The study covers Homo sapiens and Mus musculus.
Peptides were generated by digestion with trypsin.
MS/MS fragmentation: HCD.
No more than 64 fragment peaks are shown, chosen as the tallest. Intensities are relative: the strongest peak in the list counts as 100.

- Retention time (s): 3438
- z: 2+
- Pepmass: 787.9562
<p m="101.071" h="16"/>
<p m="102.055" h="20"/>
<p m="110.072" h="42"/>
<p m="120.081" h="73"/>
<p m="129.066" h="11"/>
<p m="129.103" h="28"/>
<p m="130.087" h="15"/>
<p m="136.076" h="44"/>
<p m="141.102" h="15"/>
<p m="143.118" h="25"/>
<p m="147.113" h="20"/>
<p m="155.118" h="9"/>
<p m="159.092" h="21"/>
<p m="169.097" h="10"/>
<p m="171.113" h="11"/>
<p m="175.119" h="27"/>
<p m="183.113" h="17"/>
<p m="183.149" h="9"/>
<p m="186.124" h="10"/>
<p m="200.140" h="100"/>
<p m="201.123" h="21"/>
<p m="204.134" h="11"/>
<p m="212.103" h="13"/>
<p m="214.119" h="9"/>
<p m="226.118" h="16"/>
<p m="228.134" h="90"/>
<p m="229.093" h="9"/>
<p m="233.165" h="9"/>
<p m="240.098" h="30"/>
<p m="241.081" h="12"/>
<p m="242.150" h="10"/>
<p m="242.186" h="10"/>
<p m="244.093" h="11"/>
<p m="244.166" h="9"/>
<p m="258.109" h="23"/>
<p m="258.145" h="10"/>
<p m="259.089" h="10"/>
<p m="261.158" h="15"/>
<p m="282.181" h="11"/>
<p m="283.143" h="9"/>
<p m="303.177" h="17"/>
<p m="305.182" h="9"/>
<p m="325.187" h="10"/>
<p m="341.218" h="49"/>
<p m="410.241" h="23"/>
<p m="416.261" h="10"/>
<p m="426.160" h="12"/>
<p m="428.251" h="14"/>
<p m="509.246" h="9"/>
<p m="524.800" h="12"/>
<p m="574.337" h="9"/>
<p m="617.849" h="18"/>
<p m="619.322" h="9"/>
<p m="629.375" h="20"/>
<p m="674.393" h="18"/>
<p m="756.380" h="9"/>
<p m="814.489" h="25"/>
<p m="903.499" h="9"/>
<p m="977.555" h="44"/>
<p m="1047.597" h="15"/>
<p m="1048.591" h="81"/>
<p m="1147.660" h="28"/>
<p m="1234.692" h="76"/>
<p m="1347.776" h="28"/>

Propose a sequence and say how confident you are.
* NLLSVAYK[+57.0215]NVIGAR | highly likely, 90%

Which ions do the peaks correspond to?
y1 at 175.119; y3 at 303.177; y4 at 416.261; y6 at 629.375; y7 at 814.489; y8 at 977.555; y9 at 1048.591; y9^2 at 524.800; y10 at 1147.660; y10^2 at 574.337; y11 at 1234.692; y11^2 at 617.849; y12 at 1347.776; y12^2 at 674.393; b2 at 228.134; b3 at 341.218; b4 at 428.251; b4-18 at 410.241; a2 at 200.140; internal-GA-28 at 101.071; internal-GA at 129.066; internal-VA-28 at 143.118; internal-VA at 171.113; internal-LS-18 at 183.113; internal-NV-28 at 186.124; internal-LS at 201.123; internal-NV at 214.119; internal-IGA at 242.150; internal-SVA at 258.145; imm Y at 136.076

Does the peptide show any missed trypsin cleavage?
Zero missed sites.

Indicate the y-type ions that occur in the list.
y1, y3, y4, y6, y7, y8, y9, y10, y11 and y12.

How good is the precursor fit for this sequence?
Against the calculated m/z of 787.9543, the error is +2.4 ppm.

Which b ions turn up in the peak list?
b2, b3 and b4.